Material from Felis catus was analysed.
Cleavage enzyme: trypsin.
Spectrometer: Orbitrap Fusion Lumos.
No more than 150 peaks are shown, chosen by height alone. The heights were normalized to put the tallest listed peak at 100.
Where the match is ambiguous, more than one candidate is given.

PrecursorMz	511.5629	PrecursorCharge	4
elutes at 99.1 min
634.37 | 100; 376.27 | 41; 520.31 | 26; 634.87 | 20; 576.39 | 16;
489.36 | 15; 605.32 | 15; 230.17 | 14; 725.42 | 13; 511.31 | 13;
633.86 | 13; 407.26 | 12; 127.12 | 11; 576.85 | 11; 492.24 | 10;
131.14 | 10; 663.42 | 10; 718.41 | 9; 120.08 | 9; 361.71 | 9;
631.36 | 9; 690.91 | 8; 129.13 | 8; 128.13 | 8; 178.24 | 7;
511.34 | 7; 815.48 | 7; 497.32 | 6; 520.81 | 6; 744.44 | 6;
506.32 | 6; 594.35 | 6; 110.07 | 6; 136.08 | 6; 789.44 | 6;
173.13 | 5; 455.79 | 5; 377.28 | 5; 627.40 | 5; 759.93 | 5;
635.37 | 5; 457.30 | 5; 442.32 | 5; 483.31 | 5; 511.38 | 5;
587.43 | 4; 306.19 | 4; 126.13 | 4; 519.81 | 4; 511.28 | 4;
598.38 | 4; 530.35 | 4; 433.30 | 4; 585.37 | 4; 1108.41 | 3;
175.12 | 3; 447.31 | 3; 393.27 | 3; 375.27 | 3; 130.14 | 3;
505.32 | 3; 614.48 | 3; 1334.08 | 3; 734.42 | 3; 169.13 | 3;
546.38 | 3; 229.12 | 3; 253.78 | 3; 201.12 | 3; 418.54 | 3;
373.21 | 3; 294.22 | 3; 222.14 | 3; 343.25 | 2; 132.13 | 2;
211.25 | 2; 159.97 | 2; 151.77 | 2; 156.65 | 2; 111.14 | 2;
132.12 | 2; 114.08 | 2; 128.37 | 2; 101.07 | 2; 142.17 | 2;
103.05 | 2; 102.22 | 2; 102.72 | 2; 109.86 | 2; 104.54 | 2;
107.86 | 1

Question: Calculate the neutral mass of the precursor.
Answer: First m/z − 1.00728, then × 4: 2042.222 Da.

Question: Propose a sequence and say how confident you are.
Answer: [TMT6plex]-K[TMT6plex]PEPELDLSSIK[TMT6plex] (secure, 99%)

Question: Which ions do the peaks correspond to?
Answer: 634.37 (b7++); 376.27 (y1); 520.31 (b5++); 634.87 (b7++ M+1); 576.39 (y3); 489.36 (y2); 230.17 (tag ion); 725.42 (b9-H2O++); 407.26 (b3++); 127.12 (tag reporter); 576.85 (b6++); 131.14 (tag reporter); 663.42 (y4); 690.91 (b8++); 129.13 (tag reporter); 128.13 (tag reporter); 520.81 (b5++ M+1); 173.13 (internal LS-CO); 455.79 (b4++); 377.28 (y1 M+1); 635.37 (b7++ M+2); 587.43 (b1); 126.13 (tag reporter); 130.14 (tag reporter); 734.42 (b9++); 229.12 (internal LD); 201.12 (internal LS); 294.22 (b1++)

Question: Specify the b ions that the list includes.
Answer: b1, b3, b4, b5, b6, b7, b8 and b9.

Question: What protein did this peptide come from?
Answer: Calpastatin (CAST, A0ABI7WUM1), residues 387 to 398.